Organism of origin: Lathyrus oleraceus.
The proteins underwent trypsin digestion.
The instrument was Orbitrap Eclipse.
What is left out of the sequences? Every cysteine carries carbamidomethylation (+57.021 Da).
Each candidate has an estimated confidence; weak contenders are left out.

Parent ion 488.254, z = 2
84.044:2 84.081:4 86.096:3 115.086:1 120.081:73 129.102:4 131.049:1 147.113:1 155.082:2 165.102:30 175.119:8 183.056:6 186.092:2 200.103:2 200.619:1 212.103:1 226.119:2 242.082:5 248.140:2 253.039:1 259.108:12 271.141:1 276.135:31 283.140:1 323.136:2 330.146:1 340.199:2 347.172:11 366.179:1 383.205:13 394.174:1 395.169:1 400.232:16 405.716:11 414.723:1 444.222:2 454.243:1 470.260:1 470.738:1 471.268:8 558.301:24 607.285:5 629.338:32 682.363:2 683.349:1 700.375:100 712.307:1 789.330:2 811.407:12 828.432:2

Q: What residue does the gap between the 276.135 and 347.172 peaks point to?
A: A difference of 71.037 is observed; it matches alanine (A), residue mass 71.037.

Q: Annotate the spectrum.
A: y1 (175.119), y4 (400.232), y5 (471.268), y6 (558.301), y7 (629.338), y8 (700.375), y9 (828.432), y9++ (414.723), b2 (276.135), b3 (347.172), y4-NH3 (383.205), y5-NH3 (454.243), y6-NH3++ (271.141), y8-H2O (682.363), y8-NH3 (683.349), y9-NH3 (811.407), y9-H2O++ (405.716), b2-NH3 (259.108), b3-NH3 (330.146), a2 (248.140), PG internal (155.082), QA internal (200.103), APG internal (226.119), Q-NH3 immonium (84.044), F immonium (120.081)

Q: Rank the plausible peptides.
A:
#1 FQAASAPGAR, 0.99